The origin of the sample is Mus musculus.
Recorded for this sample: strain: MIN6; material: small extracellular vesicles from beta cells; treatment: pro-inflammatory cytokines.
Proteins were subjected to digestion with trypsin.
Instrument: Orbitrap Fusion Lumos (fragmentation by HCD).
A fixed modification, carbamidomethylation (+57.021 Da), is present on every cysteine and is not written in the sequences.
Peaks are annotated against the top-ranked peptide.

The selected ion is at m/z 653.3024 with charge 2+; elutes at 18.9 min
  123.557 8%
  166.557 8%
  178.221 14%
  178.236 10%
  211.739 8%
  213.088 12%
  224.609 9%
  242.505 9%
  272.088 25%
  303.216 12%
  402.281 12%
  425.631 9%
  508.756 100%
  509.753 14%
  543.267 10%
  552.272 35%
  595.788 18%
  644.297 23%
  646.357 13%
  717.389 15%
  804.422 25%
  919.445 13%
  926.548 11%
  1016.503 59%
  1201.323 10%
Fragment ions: y2 (303.216) | y3 (402.281) | y5 (646.357) | y6 (717.389) | y7 (804.422) | y8 (919.445) | y9 (1016.503) | y9++ (508.756) | y10++ (552.272) | y11++ (595.788) | y10-H2O++ (543.267) | b3-H2O (272.088) | p-H2O++ (644.297) | int PD (213.088)
Putative IDs:
1. DSSPDSAEDVRK: almost certain
Mods: none | Explained intensity: 77% | Backbone bonds with an ion: 9 of 11 | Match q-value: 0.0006 | Measured neutral mass: 1304.590 Da | Specificity: one end was not made by the enzyme | Order not shown by the fragments: E8-D9, R11-K12